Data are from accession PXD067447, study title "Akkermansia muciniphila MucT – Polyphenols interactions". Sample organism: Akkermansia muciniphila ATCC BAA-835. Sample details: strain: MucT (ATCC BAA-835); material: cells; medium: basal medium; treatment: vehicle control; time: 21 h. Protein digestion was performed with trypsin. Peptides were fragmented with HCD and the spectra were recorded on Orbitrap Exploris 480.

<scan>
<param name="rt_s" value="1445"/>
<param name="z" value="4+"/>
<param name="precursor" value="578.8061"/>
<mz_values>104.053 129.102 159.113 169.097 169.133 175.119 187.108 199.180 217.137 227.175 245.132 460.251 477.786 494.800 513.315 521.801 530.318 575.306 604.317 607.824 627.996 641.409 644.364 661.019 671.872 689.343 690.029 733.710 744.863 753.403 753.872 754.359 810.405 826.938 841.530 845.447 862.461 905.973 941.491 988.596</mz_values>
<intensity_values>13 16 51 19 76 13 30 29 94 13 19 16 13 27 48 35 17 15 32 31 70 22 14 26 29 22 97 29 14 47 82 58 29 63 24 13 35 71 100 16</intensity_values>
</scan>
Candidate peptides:
- IMSVASAFYKGDKNRPMLQR (prob. 99%)
Calculated monoisotopic mass: 2311.1929 Da; Bonds covered: 12 of 19; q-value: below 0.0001; Species: Akkermansia muciniphila; Stretches of unproven order: G11-D12, K13-Q19
Labelled peaks:
  104.053 M immonium
  159.113 int SV-CO
  169.097 int SV-H2O
  175.119 y1
  187.108 int SV
  217.137 a2
  245.132 b2
  521.801 y8++
  575.306 y14+++
  604.317 y15+++
  607.824 y10++
  627.996 y16+++
  661.019 y17+++
  671.872 y11++
  690.029 y18+++
  733.710 y19+++
  753.403 y12++
  826.938 y13++
  862.461 y14++
  905.973 y15++
  941.491 y16++